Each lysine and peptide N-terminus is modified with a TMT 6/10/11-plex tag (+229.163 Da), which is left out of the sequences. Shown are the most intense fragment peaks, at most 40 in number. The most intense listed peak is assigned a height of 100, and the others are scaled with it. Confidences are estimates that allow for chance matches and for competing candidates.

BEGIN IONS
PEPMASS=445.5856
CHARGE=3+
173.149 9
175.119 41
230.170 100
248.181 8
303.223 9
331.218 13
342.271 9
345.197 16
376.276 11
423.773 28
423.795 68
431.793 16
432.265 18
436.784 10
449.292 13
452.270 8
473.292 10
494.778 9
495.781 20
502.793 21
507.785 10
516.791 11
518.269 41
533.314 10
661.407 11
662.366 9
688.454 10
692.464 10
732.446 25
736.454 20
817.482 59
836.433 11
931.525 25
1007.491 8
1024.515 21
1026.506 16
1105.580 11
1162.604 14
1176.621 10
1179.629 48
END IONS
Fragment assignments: y1 = 175.119 | y4 = 518.269 | y6 2+ = 495.781 | b1 = 345.197 | b3 = 817.482 | b4 = 931.525 | b5 2+ = 516.791 | b5-H2O 2+ = 507.785 | whole tag = 230.170
Leading candidate: DKDNTQR, 98%
Modifications: only the fixed ones | Chemical formula: C49[13C]8H97N15[15N]2O19 | Monoisotopic mass: 1333.7356 Da | Bond coverage: 5 of 6 | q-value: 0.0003 | Source protein: Plectin (PLEC, A0A8I3N0L9) | Position in protein: 2337-2343 | Taxon: Canis lupus | Order not fixed by the main ion series: K2-D3

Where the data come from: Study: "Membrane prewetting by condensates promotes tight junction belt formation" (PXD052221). The biological source of the sample is Canis lupus familiaris. Sample details: strain: MDCK-II. Cleavage enzyme: trypsin. Instrument | Orbitrap Fusion Lumos.